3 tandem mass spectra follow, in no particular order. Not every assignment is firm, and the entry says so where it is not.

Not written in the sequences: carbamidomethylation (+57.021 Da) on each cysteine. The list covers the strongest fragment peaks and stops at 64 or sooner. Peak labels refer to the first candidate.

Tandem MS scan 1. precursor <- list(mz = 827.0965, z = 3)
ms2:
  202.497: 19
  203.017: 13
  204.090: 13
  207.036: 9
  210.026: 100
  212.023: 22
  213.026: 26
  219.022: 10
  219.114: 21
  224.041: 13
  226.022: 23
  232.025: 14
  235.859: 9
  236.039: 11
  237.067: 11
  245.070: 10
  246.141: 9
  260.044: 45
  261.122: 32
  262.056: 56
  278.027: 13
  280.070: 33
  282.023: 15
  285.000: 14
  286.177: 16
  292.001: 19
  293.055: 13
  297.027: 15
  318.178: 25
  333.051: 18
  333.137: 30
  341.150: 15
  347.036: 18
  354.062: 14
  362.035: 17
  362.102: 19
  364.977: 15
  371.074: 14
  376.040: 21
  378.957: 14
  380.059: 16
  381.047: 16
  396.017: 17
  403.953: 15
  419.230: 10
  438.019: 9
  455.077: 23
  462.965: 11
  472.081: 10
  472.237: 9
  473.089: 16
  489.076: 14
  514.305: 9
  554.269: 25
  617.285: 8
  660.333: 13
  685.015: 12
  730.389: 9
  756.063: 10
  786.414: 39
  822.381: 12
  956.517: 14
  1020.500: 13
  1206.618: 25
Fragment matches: y7 (786.41); y9 (956.52); b2 (219.11); b3 (318.18); b4 (419.23); b5-H2O (514.31)
What it could be: {"AFVTLSTNSSNELASGIGPNELTR isolated at M+1": "50%", "AFVTLSTNSSN(+0.98)ELASGIGPNELTR": "5%", "AFVTLSTN(+0.98)SSNELASGIGPNELTR": "5%"}
The extra dalton could be deamidation or an isotope peak.
Neutral mass: 2478.268 Da (M+1 peak)

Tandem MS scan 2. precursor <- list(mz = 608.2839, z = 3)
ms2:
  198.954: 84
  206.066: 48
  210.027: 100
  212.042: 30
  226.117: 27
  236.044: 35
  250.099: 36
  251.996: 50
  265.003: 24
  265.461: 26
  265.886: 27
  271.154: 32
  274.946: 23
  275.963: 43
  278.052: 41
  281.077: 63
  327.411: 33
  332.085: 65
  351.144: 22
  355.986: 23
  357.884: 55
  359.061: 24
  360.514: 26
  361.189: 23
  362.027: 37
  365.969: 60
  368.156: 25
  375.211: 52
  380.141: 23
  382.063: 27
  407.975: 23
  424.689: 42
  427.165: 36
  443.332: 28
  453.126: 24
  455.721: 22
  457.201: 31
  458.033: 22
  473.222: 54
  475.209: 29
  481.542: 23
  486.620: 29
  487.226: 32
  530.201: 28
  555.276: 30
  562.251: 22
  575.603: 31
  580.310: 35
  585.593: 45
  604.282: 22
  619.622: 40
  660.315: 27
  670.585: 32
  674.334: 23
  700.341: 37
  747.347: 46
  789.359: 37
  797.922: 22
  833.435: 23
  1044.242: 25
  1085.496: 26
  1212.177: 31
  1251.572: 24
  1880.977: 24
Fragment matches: y6 (660.32); y7 (747.35); y8^2 (424.69); y9^2 (473.22); y11-H2O (1085.50); y16-NH3^2 (789.36)
What it could be: {"QVYSGPSGTPTSGNNNNK isolated at M+1": "55%"}
Neutral mass: 1821.830 Da (M+1 peak)

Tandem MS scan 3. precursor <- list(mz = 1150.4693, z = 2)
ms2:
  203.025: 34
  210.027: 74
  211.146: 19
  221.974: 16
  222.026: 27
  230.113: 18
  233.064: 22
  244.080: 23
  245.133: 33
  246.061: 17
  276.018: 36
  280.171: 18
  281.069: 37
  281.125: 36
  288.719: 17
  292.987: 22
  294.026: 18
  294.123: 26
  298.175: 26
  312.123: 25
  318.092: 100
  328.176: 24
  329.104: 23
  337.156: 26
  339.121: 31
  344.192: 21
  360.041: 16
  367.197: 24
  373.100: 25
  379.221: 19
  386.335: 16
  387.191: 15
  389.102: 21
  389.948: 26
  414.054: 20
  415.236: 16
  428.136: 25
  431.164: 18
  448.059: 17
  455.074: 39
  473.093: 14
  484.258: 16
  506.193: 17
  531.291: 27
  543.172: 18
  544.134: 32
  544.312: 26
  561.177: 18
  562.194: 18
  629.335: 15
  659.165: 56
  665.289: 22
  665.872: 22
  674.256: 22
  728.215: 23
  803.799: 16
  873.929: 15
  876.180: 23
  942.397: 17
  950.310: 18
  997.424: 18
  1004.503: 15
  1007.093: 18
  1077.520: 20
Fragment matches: y4 (544.13); y5 (659.17); b3 (298.18); b5 (544.31); y3-H3PO4 (318.09); y5-H3PO4 (561.18); y6-H3PO4 (674.26); b3-H2O (280.17)
What it could be: {"SLPVFASADDYAQYLDQDS(+79.97)D": "50%"}
Neutral mass: 2298.924 Da

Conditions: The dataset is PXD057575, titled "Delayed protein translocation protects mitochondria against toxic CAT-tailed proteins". Sample species: Saccharomyces cerevisiae. GFP-Trap magnetic bead immunoprecipitation of NS-mtGFP from yeast lysates, two-step on-bead trypsin digest, C18 stage tips; nano-LC (Acclaim PepMap C18, 50 cm, 360 min gradient) on Impact II Q-TOF, data-dependent MS/MS. enzyme=trypsin. For these measurements the instrument was impact II. Charge deconvolution was applied to those fragments whose charge was readable.